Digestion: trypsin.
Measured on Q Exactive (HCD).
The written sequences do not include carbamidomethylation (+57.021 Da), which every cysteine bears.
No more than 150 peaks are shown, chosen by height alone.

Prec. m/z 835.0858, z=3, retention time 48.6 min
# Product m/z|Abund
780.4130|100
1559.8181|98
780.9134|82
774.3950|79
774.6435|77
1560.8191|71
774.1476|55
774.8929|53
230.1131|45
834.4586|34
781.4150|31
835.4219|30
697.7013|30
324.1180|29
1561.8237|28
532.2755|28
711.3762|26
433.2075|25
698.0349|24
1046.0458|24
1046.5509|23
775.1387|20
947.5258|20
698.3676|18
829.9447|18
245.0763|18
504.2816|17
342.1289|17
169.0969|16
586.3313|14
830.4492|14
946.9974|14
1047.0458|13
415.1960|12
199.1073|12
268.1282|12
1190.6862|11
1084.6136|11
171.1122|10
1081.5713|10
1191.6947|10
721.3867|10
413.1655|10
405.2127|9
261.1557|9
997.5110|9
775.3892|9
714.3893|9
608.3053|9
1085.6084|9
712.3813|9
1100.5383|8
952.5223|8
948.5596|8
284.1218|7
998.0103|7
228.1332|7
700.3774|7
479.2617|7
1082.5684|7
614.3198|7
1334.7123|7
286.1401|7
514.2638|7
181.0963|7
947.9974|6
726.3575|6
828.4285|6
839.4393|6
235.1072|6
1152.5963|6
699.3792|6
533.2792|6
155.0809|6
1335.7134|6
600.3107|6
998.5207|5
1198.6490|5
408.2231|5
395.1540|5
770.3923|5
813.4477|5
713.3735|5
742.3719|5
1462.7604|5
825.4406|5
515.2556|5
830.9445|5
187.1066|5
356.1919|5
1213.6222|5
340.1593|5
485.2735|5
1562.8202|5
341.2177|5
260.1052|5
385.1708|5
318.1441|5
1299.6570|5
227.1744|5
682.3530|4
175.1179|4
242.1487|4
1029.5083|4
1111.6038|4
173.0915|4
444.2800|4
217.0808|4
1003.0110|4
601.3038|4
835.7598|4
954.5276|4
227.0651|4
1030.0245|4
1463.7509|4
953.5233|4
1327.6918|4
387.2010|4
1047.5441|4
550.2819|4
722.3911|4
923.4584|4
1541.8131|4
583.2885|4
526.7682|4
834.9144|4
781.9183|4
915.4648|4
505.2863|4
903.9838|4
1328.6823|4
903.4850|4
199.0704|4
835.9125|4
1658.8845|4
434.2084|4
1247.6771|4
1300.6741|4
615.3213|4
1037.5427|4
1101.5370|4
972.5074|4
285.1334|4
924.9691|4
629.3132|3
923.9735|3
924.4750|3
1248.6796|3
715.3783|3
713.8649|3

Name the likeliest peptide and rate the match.
1. EDPAPTSFVPGASYHLLIEAFGGK | 99%

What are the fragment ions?
780.4130 [y(15)^2], 1559.8181 [y(15)], 780.9134 [y(15)^2 iso1], 1560.8191 [y(15) iso1], 781.4150 [y(15)^2 iso2], 324.1180 [b(3)-H2O], 1561.8237 [y(15) iso2], 532.2755 [int(PTSFV)], 433.2075 [int(PTSF)], 1046.0458 [y(20)^2], 1046.5509 [y(20)^2 iso1], 829.9447 [y(16)^2], 245.0763 [b(2)], 342.1289 [b(3)], 830.4492 [y(16)^2 iso1], 946.9974 [y(18)^2], 1047.0458 [y(20)^2 iso2], 268.1282 [int(PTS-H2O)], 1084.6136 [y(10)], 1081.5713 [y(21)^2], 721.3867 [y(7)], 413.1655 [b(4)], 261.1557 [y(3)], 608.3053 [y(6)], 1085.6084 [y(10) iso1], 284.1218 [int(DPA)], 479.2617 [y(5)], 1334.7123 [y(12)], 286.1401 [int(PTS)], 533.2792 [int(PTSFV) iso1], 1335.7134 [y(12) iso1], 408.2231 [y(4)], 395.1540 [b(4)-H2O], 1462.7604 [y(14)], 830.9445 [y(16)^2 iso2], 187.1066 [y(2)-NH3], 1562.8202 [y(15) iso3], 385.1708 [a(4)], 217.0808 [a(2)], 227.0651 [b(2)-H2O], 1047.5441 [y(20)^2 iso3], 722.3911 [y(7) iso1], 1541.8131 [y(15)-H2O], 781.9183 [y(15)^2 iso3], 903.9838 [y(17)^2 iso1], 903.4850 [y(17)^2], 1658.8845 [y(16)], 434.2084 [int(PTSF) iso1], 1247.6771 [y(11)], 1037.5427 [y(20)-NH3^2], 1248.6796 [y(11) iso1]

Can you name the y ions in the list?
y3, y4, y5, y6, y7, y10, y11, y12, y14, y15, y16, y17, y18, y20 and y21.

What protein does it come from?
2-hydroxyacyl-CoA lyase (LOC104211662, A0A1U7V9V6, Nicotiana sylvestris), residues 487 to 510 (other genes whose proteins hold it: 3).

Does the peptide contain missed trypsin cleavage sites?
Zero.